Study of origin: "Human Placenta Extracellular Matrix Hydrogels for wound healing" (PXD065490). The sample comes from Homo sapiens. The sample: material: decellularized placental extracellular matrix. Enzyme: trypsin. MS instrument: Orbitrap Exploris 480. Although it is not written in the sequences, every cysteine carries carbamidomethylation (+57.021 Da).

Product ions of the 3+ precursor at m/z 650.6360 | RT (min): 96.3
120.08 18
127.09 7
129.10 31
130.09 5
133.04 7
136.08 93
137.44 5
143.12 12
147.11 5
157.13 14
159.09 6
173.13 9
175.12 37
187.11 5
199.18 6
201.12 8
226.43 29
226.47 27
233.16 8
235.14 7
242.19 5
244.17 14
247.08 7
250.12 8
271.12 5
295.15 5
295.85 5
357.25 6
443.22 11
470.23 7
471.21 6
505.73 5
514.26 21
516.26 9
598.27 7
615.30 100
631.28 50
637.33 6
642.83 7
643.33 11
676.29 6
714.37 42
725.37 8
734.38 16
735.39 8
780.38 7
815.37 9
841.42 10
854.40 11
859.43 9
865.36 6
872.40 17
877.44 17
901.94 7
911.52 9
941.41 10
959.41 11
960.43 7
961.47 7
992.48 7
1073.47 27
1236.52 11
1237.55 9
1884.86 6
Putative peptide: MRLDDPSGSNYVTAMHR
Confidence: firm, 99%
Other candidates: none found
Calculated monoisotopic mass: 1948.8884 Da
Intensity explained: 56%
From protein: 17-beta-hydroxysteroid dehydrogenase type 1 (HSD17B1, P14061)
Protein's organism: Homo sapiens
Precursor neutral mass: 1948.886 Da
Identified fragments:
| m/z | ion |
|---|---|
| 615.30 | y5 |
| 136.08 | immonium Y |
| 631.28 | b5 |
| 714.37 | y6 |
| 175.12 | y1 |
| 1073.47 | b10 |
| 514.26 | y4 |
| 877.44 | y7 |
| 872.40 | b8 |
| 959.41 | b9 |
| 1236.52 | b11 |
| 443.22 | y3 |
| 941.41 | b9-H2O |
| 516.26 | b4 |
| 815.37 | b7 |
| 859.43 | y7-H2O |
| 201.12 | b3++ |
| 250.12 | b4-NH3++ |
| 598.27 | y5-NH3 |
| 471.21 | b9-H2O++ |
| 271.12 | b2-NH3 |
| 295.15 | y2-NH3 |